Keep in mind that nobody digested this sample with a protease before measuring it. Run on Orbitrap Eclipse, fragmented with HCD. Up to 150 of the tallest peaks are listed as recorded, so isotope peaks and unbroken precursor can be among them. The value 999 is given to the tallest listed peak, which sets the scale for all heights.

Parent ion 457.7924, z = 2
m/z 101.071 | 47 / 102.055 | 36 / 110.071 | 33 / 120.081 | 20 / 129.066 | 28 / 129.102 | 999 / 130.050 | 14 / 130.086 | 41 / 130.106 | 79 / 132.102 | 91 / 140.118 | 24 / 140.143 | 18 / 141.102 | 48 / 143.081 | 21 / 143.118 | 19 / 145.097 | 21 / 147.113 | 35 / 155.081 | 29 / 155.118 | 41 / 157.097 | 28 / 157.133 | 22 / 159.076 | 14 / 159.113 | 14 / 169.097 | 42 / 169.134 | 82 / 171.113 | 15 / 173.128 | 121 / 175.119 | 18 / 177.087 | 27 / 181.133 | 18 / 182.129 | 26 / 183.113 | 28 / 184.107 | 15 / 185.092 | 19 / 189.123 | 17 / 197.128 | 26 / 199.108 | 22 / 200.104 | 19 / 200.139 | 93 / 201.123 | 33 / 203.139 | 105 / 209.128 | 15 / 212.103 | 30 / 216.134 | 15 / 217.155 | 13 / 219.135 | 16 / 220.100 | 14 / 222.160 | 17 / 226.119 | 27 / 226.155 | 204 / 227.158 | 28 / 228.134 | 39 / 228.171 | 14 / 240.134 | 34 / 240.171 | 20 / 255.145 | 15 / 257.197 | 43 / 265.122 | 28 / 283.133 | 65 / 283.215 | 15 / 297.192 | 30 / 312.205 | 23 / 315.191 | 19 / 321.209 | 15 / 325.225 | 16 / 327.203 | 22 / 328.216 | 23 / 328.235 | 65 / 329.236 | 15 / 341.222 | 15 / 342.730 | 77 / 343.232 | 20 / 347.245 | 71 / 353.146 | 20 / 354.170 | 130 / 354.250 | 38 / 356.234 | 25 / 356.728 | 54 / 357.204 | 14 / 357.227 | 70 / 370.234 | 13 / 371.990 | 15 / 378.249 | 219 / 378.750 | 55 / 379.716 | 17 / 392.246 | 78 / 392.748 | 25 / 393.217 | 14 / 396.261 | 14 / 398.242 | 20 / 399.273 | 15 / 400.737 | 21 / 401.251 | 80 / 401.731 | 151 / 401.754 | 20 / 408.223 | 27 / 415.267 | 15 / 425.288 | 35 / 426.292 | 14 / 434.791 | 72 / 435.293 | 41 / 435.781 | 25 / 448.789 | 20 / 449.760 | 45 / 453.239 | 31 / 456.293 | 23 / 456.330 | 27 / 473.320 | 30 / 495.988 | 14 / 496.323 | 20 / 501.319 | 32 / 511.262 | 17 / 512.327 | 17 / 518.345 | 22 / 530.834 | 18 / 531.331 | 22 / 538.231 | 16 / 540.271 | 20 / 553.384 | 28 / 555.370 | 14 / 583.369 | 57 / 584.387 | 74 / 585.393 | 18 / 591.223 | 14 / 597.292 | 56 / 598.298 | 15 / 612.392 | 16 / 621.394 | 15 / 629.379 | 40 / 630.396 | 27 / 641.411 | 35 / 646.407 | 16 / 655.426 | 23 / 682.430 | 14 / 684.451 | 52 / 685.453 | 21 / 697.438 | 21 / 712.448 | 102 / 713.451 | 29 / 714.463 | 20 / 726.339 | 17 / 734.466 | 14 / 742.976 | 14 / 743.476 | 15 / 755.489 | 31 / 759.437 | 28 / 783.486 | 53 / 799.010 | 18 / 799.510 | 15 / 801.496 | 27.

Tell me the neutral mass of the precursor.
913.570 Da = 2 × (m/z − 1.00728).

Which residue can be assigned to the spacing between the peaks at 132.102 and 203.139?
The residue mass of alanine (A) is 71.037, which matches the gap of 71.037.

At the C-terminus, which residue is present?
Residue: leucine or isoleucine (L/I).

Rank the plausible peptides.
TVRVKGAAL (98%)

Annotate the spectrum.
132.102 -> y1; 173.128 -> a2; 183.113 -> b2-H2O; 201.123 -> b2; 203.139 -> y2; 312.205 -> b6-H2O++; 321.209 -> b6++; 356.728 -> b7++; 357.227 -> b3; 392.246 -> b8++; 392.748 -> b8++ iso1; 448.789 -> precursor-H2O++; 584.387 -> b5; 585.393 -> b5 iso1; 641.411 -> b6; 684.451 -> a7; 685.453 -> a7 iso1; 697.438 -> y7-NH3; 712.448 -> b7; 713.451 -> b7 iso1; 755.489 -> a8; 783.486 -> b8